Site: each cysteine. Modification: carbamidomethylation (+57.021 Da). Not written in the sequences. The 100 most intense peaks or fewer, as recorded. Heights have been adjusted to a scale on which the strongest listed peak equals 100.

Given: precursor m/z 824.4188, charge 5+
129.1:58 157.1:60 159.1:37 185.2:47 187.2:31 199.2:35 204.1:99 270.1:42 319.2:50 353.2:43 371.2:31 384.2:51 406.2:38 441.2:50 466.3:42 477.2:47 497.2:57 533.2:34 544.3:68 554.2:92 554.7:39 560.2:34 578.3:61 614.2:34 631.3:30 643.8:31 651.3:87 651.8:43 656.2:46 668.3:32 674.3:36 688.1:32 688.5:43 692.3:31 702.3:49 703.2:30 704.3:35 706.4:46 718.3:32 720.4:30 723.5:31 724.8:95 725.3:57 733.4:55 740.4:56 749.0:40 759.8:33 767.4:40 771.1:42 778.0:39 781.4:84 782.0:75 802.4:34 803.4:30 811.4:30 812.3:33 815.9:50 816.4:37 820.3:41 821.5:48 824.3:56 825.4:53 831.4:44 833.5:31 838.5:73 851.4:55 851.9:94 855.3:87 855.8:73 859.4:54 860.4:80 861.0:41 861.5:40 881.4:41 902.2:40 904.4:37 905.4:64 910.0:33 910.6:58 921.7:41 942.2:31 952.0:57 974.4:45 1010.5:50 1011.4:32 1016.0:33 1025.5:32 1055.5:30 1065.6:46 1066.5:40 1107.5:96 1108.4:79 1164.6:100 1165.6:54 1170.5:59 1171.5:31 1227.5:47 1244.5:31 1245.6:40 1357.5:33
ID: AIAQLKPDVEVHFISAVTENM(ox)VSGHAIHPGDFLTASN(deam)GK
Confidence: confident
Lower-ranked matches: -
PTMs: oxidation on M21 and deamidation on N37
Molecular formula: C182H285N49O58S
Calculated mass: 4117.0579 Da
Cleavages seen: 16 of 38
Species: Trichodesmium erythraeum
Precursor neutral mass: 4117.058 Da
Residues whose order the peaks leave open: A1-I2, A3-Q4, K6-E10, H12-E19, N20-A26, G30-D31, F32-L33, G38-K39
Peaks accounted for: a2 at 157.1, b2 at 185.2, y2 at 204.1, y3 at 319.2, b4 at 384.2, y4 at 406.2, y5 at 477.2, b5 at 497.2, y6 at 578.3, y8 at 838.5, y10 at 1010.5, y10+i at 1011.4, b19(2+) at 1025.5, b10 at 1065.6, y11 at 1107.5, y11+i at 1108.4, b11 at 1164.6, b11+i at 1165.6, y12 at 1244.5, y13 at 1357.5

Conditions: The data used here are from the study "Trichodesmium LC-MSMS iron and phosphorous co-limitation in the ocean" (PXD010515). The analysed material came from Trichodesmium erythraeum IMS101. Experimental condition: strain: IMS101. Digest: trypsin. Source instrument: Orbitrap Fusion. Fragment masses are of low resolution, good to about 0.5 m/z.